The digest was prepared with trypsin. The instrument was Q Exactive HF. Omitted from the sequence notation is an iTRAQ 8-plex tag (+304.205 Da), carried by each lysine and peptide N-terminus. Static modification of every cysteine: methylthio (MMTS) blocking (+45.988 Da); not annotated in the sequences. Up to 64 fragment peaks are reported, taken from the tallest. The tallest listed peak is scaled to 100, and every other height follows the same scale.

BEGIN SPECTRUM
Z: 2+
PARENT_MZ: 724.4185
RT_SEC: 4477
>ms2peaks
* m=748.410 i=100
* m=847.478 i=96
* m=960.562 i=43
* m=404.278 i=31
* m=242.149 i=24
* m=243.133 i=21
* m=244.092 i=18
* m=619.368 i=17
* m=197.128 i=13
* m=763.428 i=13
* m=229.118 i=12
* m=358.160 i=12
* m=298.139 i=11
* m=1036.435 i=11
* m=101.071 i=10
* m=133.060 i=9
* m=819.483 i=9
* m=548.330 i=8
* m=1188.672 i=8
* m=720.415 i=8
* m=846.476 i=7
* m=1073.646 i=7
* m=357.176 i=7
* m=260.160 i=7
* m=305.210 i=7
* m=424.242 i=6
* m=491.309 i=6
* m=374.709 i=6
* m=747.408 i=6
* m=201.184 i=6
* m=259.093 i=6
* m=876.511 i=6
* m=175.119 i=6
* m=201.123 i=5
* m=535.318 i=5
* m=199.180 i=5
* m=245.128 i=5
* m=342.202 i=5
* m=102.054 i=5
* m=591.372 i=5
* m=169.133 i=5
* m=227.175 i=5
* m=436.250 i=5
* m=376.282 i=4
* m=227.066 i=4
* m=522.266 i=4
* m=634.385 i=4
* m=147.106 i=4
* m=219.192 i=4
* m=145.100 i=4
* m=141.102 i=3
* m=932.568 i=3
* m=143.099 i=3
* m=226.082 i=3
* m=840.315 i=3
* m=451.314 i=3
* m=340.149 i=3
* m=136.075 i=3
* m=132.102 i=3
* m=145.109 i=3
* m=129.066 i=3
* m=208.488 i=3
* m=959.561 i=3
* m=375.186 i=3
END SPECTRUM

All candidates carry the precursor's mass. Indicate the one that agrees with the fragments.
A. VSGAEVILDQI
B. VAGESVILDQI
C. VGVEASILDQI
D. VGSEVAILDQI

A, peptide VSGAEVILDQI.

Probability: 99%
Peak identities:
132.10,y1
260.16,y2
375.19,y3
404.28,b1
491.31,b2
548.33,b3
619.37,b4
748.41,b5
847.48,b6
960.56,b7
1073.65,b8
1188.67,b9
242.15,y2-H2O
243.13,y2-NH3
357.18,y3-H2O
358.16,y3-NH3
376.28,a1
591.37,a4
720.42,a5
819.48,a6
932.57,a7
129.07,internal GA
199.18,internal IL-CO
201.12,internal EV-CO
227.18,internal IL
229.12,internal EV
244.09,internal DQ
342.20,internal EVI
101.07,immonium Q
102.05,immonium E
305.21,cleaved tag